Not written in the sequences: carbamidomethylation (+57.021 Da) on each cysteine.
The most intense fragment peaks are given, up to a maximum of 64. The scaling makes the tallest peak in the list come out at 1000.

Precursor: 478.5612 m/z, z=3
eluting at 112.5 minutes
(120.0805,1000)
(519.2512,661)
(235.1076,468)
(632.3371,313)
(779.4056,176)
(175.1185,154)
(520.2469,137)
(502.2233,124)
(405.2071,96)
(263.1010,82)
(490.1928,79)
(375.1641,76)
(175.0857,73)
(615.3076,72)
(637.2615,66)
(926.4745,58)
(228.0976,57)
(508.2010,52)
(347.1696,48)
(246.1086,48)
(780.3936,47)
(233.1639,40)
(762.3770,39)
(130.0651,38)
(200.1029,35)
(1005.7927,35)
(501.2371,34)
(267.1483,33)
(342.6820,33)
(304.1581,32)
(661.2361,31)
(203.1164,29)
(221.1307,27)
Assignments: F immonium = 120.0805, y4 = 519.2512, a2 = 235.1076, y5 = 632.3371, y6 = 779.4056, y1 = 175.1185, y4-NH3 = 502.2233, y3 = 405.2071, b2 = 263.1010, b5-H2O = 490.1928, y5-NH3 = 615.3076, b6-H2O = 637.2615, y7 = 926.4745, internal SGT-H2O = 228.0976, b5 = 508.2010, internal SGT = 246.1086, y6-NH3 = 762.3770, y4-H2O = 501.2371, y2 = 304.1581
Possible peptides:
1. DFSGTFFINTER: 99%
Modified residues: none; Formula: C65H92N16O21; Error: -0.4 ppm; Intensity explained: 84%; Bonds covered: 8 of 11; From protein: Thrombospondin-1 (THBS1, P07996); Protein positions: 1007-1018; Species: Homo sapiens; Order taken from the database: D1-F2, S3-T5

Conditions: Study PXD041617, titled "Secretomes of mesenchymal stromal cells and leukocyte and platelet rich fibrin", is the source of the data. Species: Homo sapiens. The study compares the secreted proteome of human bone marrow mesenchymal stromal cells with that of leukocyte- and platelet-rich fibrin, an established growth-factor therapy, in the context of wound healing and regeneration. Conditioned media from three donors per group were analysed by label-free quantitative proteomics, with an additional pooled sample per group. Sample conditions: material: L-PRF conditioned medium; extract: conditioned medium, 3 kDa ultrafiltration. Peptides were generated by digestion with trypsin. Recorded with HCD fragmentation (instrument: LTQ Orbitrap Elite).